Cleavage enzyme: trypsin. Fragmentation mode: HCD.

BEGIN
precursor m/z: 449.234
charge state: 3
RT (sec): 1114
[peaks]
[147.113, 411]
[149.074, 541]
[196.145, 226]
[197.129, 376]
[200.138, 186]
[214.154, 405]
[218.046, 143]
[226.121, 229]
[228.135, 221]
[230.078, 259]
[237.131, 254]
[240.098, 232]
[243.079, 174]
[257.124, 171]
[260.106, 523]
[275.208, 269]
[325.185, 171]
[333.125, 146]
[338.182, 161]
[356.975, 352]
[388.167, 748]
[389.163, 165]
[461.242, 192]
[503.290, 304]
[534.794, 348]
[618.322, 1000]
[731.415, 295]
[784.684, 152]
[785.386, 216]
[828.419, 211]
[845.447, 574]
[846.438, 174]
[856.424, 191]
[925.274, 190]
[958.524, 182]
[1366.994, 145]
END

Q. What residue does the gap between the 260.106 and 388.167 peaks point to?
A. Observed 128.061, residue mass 128.059, matched to glutamine (Q).

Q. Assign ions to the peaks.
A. 147.113 is y1; 275.208 is y2; 503.290 is y4; 618.322 is y5; 731.415 is y6; 845.447 is y7; 958.524 is y8; 260.106 is b2; 388.167 is b3; 828.419 is y7-NH3; 534.794 is y9-H2O++; 243.079 is b2-NH3; 200.138 is int IN-CO; 228.135 is int IN; 230.078 is int DN; 257.124 is int QQ

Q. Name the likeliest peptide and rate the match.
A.
- MQQINIDNNKK [99%]

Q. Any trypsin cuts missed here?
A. 1, after K10.

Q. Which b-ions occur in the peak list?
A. b2 and b3.

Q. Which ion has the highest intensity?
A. Assignment for m/z 618.322: y5, i.e. the last 5 residues (DNNKK), charge 1+.